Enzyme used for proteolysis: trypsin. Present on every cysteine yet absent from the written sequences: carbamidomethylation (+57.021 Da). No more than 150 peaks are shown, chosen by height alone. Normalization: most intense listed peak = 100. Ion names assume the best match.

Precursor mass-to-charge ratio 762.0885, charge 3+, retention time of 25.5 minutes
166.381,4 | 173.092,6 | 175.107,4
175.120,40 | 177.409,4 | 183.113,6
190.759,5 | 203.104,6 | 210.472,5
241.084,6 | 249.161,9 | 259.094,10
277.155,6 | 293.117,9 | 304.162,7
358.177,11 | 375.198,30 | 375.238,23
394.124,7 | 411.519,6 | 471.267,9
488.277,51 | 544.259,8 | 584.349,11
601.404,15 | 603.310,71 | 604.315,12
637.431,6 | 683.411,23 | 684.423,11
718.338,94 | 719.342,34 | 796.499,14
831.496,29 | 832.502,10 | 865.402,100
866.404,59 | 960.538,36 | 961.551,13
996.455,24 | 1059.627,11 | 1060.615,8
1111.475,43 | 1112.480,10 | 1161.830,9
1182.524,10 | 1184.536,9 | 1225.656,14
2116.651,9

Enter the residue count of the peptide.
The peptide is 20 residues long.

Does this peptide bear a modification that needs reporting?
Yes, it bears oxidation on M3.

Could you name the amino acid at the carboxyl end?
Arginine [R].

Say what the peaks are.
  175.120 y1
  358.177 b3
  375.238 y3
  471.267 b4
  584.349 b5
  601.404 y5
  683.411 b6
  796.499 b7
  831.496 y7
  832.502 y7 iso1
  960.538 y8
  1225.656 b11

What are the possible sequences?
IPM[+15.9949]ILVLGNEEVETEILSIR (confidence 0.99)

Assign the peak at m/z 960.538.
m/z: 960.538 | Ion: y8 | Description: the last 8 residues (ETEILSIR), charge 1+

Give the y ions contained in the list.
y1, y3, y5, y7 and y8.

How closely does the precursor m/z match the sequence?
The calculated m/z is 762.0871, so the error is +1.8 ppm.